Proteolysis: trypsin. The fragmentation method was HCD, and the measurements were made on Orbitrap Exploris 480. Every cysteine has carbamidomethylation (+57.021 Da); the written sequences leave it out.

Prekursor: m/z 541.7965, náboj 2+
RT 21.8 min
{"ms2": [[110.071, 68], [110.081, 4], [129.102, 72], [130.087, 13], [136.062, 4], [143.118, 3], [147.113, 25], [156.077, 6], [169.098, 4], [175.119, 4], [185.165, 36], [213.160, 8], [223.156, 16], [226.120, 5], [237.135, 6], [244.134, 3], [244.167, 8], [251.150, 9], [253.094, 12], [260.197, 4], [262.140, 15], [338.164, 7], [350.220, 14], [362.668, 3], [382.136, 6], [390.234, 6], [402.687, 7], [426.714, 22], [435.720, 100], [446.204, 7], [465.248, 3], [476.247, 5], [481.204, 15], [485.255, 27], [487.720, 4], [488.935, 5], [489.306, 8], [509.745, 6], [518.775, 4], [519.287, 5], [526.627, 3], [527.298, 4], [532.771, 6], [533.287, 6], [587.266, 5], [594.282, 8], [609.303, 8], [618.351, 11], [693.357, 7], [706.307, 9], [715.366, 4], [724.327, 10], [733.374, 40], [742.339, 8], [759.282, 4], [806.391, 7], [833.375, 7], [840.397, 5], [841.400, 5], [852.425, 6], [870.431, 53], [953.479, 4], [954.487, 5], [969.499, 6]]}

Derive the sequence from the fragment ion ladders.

The precursor m/z of 541.7965 at charge 2+ translates to a neutral mass of 1081.578 Da.

y series | from C-terminus | start H2O + H+ (19.018):
y1 147.113: +128.095 = K
y2 262.140: +115.027 = D
y3 390.234: +128.094 = K
y4 489.306: +99.072 = V
y5 618.351: +129.045 = E
y6 733.374: +115.023 = D
y7 870.431: +137.057 = H
y8 969.499: +99.068 = V
From the last y ion to the whole peptide (MH+): 113.09 = L/I

The b series is read from the N-terminus and starts from a proton (1.007):
b2 213.160: +212.153 = possibly L/I + V
b3 350.220: +137.060 = H
b4 465.248: +115.028 = D
b5 594.282: +129.034 = E
b6 693.357: +99.075 = V
Difference between MH+ less water and the last b ion: 371.22 = a gap of unknown composition

Sequence matched: IVHDEVKDK (theoretical mass 1081.577 Da). The ladders do not distinguish L from I.

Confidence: very strong, 99%
Annotation: immonium H at 110.071, y1-H2O at 129.102, y1-NH3 at 130.087, y1 at 147.113, a2 at 185.165, b2 at 213.160, int(VH) at 237.135, int(HD) at 253.094, y2 at 262.140, b3 at 350.220, int(HDE) at 382.136, y3 at 390.234, y7-H2O^2 at 426.714, y7^2 at 435.720, b4 at 465.248, y8-H2O^2 at 476.247, int(VHDE) at 481.204, y8^2 at 485.255, y4 at 489.306, p-NH3^2 at 533.287, b5 at 594.282, y5 at 618.351, b6 at 693.357, y6-H2O at 715.366, y6 at 733.374, y7-H2O at 852.425, y7 at 870.431, y8 at 969.499